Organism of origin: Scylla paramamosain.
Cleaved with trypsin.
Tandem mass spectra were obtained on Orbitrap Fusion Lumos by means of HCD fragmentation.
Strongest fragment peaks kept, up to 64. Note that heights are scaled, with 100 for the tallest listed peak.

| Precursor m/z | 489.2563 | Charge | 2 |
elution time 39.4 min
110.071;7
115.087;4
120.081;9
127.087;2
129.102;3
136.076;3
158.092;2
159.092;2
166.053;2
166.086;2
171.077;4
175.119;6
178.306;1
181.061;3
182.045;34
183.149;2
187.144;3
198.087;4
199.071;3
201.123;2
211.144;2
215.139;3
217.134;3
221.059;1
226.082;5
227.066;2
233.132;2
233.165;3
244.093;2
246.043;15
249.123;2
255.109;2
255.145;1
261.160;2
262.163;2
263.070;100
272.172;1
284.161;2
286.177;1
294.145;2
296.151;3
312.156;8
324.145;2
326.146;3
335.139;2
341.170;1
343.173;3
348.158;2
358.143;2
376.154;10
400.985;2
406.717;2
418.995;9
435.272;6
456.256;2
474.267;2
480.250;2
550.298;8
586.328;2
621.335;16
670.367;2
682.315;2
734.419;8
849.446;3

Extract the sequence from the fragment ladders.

The neutral mass calculated from the precursor m/z 489.2563 and charge 2+ is 976.498 Da.

y series, read from the C-terminus, starting from water plus a proton (19.018):
y1 166.086: +147.068 = F
y3 435.272: +269.186 = a gap that fits L/I + R (order open)
y4 550.298: +115.026 = D
y5 621.335: +71.037 = A
y6 734.419: +113.084 = L/I
y7 849.446: +115.027 = D
Subtract the last y ion from the whole peptide (MH+): 128.06 = Q

The steps fix QDLAD[269.186]F, where a mass stands for residues that they leave open. Leu and Ile weigh the same, so both are written L.

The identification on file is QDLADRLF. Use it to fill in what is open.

The gap of 269.186 is RL, calculated 269.185.
Its calculated mass is 976.498 Da, and the precursor gives 976.498.

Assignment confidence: 99%
Annotated peaks:
120.081: imm(F)
166.086: y1
226.082: b2-H2O
227.066: b2-NH3
244.093: b2
261.160: y2-H2O
341.170: b6-H2O^2
406.717: b7^2
435.272: y3
480.250: p-H2O^2
550.298: y4
621.335: y5
682.315: b6-NH3
734.419: y6
849.446: y7